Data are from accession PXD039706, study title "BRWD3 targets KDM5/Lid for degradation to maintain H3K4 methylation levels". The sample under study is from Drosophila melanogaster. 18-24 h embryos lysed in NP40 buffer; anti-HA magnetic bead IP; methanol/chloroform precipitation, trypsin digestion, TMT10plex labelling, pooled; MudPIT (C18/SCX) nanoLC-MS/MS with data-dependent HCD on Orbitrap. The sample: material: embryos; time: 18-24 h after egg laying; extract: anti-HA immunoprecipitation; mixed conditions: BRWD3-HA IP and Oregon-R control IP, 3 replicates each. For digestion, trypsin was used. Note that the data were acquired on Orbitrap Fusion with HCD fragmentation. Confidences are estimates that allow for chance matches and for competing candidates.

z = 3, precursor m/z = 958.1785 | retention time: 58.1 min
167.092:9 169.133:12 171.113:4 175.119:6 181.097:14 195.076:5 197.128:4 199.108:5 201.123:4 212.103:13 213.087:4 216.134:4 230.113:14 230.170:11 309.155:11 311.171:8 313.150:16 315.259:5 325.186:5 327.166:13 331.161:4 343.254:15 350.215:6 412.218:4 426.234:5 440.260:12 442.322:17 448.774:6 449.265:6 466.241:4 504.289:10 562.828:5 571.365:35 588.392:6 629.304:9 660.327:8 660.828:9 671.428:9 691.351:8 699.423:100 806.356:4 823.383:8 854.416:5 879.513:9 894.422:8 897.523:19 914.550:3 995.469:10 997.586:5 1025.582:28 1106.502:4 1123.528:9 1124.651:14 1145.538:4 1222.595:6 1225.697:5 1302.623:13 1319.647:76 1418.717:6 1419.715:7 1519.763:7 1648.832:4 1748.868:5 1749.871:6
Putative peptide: [TMT6plex]-IVEQPTQVTQTVPVQTAH[Carbamidomethyl]YYQR (0.90)
Modifications: a TMT 6/10/11-plex tag on the N-terminus and carbamidomethylation on H18 | Formula: C125[13C]4H203N34[15N]O39 | Theoretical neutral mass: 2871.5082 Da | Cleavages seen: 19 of 21 | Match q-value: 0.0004 | Protein's organism: Drosophila melanogaster | Stretches of unproven order: P5-T6, Y20-Q21
Peak identities:
- 175.12: y1
- 466.24: y3
- 629.30: y4
- 823.38: y5
- 894.42: y6
- 995.47: y7
- 1123.53: y8
- 1222.60: y9
- 1319.65: y10
- 660.33: y10²⁺
- 1418.72: y11
- 1519.76: y12
- 1748.87: y14
- 343.25: b1
- 442.32: b2
- 571.37: b3
- 699.42: b4
- 897.52: b6
- 1025.58: b7
- 1124.65: b8
- 1225.70: b9
- 806.36: y5-NH3
- 1106.50: y8-NH3
- 1302.62: y10-NH3
- 879.51: b6-H2O
- 315.26: a1
- 671.43: a4
- 997.59: a7
- 169.13: int(VP-CO)
- 171.11: int(PT-CO)
- 181.10: int(PT-H2O)
- 197.13: int(VP)
- 199.11: int(PT)
- 201.12: int(VT)
- 212.10: int(TQ-H2O)
- 230.11: int(TQ)
- 309.16: int(QPT-H2O)
- 313.15: int(TQT-H2O)
- 325.19: int(PVQ)
- 327.17: int(QPT)
- 331.16: int(TQT)
- 426.23: int(PTQV)
- 691.35: int(PVQTAH[Carbamidomethyl])
- 230.17: cleaved tag
- 660.83: y10²⁺+i
- 1419.72: y11+i
- 1749.87: y14+i